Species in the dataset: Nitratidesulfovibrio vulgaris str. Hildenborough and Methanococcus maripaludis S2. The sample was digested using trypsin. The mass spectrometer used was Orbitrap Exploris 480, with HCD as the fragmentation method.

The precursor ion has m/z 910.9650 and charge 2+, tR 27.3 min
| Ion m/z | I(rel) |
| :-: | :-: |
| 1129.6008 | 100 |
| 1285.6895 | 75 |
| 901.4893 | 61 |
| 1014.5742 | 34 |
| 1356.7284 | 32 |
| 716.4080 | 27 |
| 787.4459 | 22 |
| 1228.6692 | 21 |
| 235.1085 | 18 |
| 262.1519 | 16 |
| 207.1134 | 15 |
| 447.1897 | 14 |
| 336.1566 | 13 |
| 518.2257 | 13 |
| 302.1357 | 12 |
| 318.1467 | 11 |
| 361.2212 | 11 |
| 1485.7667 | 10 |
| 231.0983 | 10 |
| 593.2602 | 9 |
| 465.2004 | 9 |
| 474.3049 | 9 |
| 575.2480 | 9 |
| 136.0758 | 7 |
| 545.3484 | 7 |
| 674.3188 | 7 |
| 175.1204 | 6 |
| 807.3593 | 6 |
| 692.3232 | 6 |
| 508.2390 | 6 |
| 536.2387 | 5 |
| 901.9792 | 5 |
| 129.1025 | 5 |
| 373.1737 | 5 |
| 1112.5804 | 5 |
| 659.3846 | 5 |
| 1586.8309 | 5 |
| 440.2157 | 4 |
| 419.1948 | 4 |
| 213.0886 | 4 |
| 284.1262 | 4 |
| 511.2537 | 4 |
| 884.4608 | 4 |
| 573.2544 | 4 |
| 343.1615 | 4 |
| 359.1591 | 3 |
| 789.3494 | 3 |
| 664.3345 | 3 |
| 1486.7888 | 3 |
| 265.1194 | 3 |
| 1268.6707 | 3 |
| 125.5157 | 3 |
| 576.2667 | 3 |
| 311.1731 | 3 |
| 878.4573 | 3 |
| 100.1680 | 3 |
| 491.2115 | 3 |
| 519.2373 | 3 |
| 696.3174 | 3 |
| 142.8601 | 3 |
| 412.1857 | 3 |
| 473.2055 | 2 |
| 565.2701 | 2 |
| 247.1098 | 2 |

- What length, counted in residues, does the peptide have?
  18 residues long.

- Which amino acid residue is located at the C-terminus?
  Arginine, written R.

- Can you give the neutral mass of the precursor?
  1819.915 Da, found by subtracting 1.00728 from the m/z and multiplying the difference by 2.

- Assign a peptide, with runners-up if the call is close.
  AYTEAGVDINAGNALVSR
Est. probability: 99%
Could also be: n/a

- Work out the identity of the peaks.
  175.1204  y1
262.1519  y2
361.2212  y3
474.3049  y4
545.3484  y5
659.3846  y6
716.4080  y7
787.4459  y8
901.4893  y9
1014.5742  y10
1129.6008  y11
1228.6692  y12
1285.6895  y13
1356.7284  y14
1485.7667  y15
1586.8309  y16
235.1085  b2
336.1566  b3
465.2004  b4
536.2387  b5
593.2602  b6
692.3232  b7
807.3593  b8
884.4608  y9-NH3
1112.5804  y11-NH3
1268.6707  y13-NH3
318.1467  b3-H2O
447.1897  b4-H2O
518.2257  b5-H2O
575.2480  b6-H2O
674.3188  b7-H2O
789.3494  b8-H2O
207.1134  a2
508.2390  a5
664.3345  a7
213.0886  internal TE-H2O
231.0983  internal TE
247.1098  internal YT-H2O
265.1194  internal YT
284.1262  internal TEA-H2O
302.1357  internal TEA
343.1615  internal DIN
359.1591  internal TEAG
136.0758  Imm-Y

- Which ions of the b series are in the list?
  b2, b3, b4, b5, b6, b7 and b8.